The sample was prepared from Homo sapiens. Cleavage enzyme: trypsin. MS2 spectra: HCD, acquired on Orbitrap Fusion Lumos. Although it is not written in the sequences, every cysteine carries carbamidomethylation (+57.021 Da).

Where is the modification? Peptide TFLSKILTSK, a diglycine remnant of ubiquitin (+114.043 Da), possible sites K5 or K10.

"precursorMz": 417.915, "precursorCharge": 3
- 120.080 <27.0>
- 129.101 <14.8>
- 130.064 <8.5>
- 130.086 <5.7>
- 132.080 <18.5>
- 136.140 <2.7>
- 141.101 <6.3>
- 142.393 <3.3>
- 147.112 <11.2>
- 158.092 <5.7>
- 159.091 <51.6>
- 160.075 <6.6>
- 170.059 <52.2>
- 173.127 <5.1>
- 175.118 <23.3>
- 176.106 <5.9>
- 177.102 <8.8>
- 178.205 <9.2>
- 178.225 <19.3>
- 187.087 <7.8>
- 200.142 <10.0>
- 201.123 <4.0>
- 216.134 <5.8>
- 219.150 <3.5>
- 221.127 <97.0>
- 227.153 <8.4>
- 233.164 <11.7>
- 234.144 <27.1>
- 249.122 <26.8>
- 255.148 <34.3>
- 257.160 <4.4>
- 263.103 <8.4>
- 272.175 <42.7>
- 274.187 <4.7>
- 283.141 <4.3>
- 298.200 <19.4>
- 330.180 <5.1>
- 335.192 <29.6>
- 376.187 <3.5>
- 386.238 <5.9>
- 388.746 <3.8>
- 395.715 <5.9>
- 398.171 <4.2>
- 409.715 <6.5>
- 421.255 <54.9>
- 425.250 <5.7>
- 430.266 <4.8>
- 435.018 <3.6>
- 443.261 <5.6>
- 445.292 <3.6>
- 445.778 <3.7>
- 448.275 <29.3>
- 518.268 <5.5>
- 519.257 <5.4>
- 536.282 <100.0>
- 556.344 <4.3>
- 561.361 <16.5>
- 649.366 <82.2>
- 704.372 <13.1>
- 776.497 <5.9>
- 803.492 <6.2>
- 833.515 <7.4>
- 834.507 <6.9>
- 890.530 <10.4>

Result: site K5, TFLSK[+114.0429]ILTSK. What is seen for y2 at 234.144, y3 at 335.192 and y4 at 448.275 fits K5 and does not fit K10.

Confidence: high
Annotated peaks:
  120.080 F immonium
  129.101 y1-H2O
  130.086 y1-NH3
  147.112 y1
  216.134 y2-H2O
  221.127 a2
  234.144 y2
  249.122 b2
  272.175 y5-H2O^2+
  335.192 y3
  425.250 internal-LSK[+114.0429]-H2O
  430.266 y4-H2O
  443.261 internal-LSK[+114.0429]
  448.275 y4
  556.344 internal-LSK[+114.0429]I
  561.361 y5
  803.492 y6
  890.530 y7